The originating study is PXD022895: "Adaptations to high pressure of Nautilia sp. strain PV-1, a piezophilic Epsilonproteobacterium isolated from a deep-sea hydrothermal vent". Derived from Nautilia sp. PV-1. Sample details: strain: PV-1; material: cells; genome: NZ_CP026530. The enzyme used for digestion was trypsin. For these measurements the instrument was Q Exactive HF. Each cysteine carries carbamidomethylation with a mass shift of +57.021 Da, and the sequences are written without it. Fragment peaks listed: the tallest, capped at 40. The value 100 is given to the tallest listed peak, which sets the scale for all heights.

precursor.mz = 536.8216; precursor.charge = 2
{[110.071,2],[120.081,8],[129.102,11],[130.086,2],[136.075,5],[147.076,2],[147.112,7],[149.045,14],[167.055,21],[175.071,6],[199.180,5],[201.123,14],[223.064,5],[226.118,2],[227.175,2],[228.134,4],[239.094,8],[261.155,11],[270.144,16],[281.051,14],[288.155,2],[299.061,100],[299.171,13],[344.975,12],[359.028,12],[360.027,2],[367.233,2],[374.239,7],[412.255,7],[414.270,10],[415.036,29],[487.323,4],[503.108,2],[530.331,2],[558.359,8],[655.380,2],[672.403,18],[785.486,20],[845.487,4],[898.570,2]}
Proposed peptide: SSILNALLNK (99%)
PTMs: none; Elemental formula: C47H85N13O15; Intensity explained: 33%; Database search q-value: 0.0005; Source protein: tRNA modification GTPase MnmE (mnmE, B9L9D9); Protein positions: 226-235; Observed mass: 1071.629 Da; Order taken from the database: none
Identified fragments:
{[110.071,2] ?,[120.081,8] ?,[129.102,11] y1-H2O,[130.086,2] y1-NH3,[136.075,5] ?,[147.076,2] a2,[147.112,7] y1,[149.045,14] ?,[167.055,21] ?,[175.071,6] b2,[199.180,5] ?,[201.123,14] ?,[223.064,5] ?,[226.118,2] ?,[227.175,2] ?,[228.134,4] ?,[239.094,8] ?,[261.155,11] y2,[270.144,16] b3-H2O,[281.051,14] ?,[288.155,2] b3,[299.061,100] ?,[299.171,13] int(LNA),[344.975,12] ?,[359.028,12] ?,[360.027,2] ?,[367.233,2] ?,[374.239,7] y3,[412.255,7] int(ILNA),[414.270,10] ?,[415.036,29] ?,[487.323,4] y4,[503.108,2] ?,[530.331,2] ?,[558.359,8] y5,[655.380,2] y6-NH3,[672.403,18] y6,[785.486,20] y7,[845.487,4] ?,[898.570,2] y8}